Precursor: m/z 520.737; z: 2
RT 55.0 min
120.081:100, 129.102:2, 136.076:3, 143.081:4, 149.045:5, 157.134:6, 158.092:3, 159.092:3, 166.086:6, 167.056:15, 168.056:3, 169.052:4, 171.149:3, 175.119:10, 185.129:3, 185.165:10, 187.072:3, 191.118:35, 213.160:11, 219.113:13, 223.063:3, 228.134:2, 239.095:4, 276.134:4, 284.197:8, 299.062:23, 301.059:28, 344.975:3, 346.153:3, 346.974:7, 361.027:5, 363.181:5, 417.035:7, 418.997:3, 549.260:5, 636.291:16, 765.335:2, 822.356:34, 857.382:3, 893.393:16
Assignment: FAGESWGMR
Reliability: 99%
Mods: none | Chemical formula: C46H65N13O13S | Theoretical neutral mass: 1039.4546 Da | Cleavages seen: 7 of 8 | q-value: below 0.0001 | Protein match: Uncharacterized protein (CHLRE_09g392282v5, A0A2K3DE97) | Observed mass: 1039.459 Da
Fragment assignments: 120.081 F immonium; 158.092 y1-NH3; 159.092 W immonium; 175.119 y1; 187.072 int. GE; 191.118 a2; 219.113 b2; 276.134 b3; 346.153 y3-NH3; 363.181 y3; 549.260 y4; 636.291 y5; 765.335 y6; 822.356 y7; 893.393 y8

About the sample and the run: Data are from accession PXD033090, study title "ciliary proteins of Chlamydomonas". Species sampled: Chlamydomonas reinhardtii. The sample: strain: 21gr (CC-1690, mt+); genotype: wild type; material: cilia. Cleavage enzyme: trypsin. Data were collected with HCD fragmentation on Q Exactive HF.